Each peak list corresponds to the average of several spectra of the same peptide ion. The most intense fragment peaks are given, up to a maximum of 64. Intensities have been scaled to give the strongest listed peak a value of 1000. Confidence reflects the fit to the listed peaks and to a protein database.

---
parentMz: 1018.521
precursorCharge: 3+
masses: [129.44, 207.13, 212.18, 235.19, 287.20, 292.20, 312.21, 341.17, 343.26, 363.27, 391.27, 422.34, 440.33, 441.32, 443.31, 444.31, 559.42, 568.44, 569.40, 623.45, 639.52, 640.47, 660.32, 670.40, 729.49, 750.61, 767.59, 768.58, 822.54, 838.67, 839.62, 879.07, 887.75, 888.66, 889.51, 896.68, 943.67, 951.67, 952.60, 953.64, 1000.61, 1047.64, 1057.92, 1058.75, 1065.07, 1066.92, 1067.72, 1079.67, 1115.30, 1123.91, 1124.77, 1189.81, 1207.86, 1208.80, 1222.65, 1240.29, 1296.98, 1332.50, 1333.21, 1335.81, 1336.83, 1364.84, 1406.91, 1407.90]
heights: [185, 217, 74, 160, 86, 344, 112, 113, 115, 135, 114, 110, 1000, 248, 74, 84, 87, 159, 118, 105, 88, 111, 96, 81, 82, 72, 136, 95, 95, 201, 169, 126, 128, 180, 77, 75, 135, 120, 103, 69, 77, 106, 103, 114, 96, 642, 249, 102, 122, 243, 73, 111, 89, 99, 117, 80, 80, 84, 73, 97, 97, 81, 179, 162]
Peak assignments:
343.26  y3 +PVK
440.33  y4 +P
568.44  y5 +K
639.52  y6 +A
767.59  y7 +Q
838.67  y8 +A
951.67  y9 +L
1079.67  y10 +Q
1207.86  y11 +Q
1335.81  y12 +Q
1406.91  y13 +A
896.68  y17 2+
1066.92  y20 2+ +PNE
1123.91  y21 2+ +N
1296.98  y24 2+ +NTM
1332.50  y25 2+ +A
235.19  b2 +SF
292.20  b3 +G
391.27  b4 +V
422.34  y4-H2O
750.61  y7-NH3
887.75  y17-H2O 2+
444.31  b5-H2O
660.32  b7-NH3
207.13  a2
363.27  a4
441.32  y4 M+1
1336.83  y12 M+1
1407.90  y13 M+1
Assignment: SFGVANTMNPNENASIAQQQLAQAKPPVK 99%
Modified residues: none
Formula: C131H213N39O43S

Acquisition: The sample was prepared from Zea mays. The fragments were produced by HCD. Expect fragment mass errors of up to 0.5 m/z.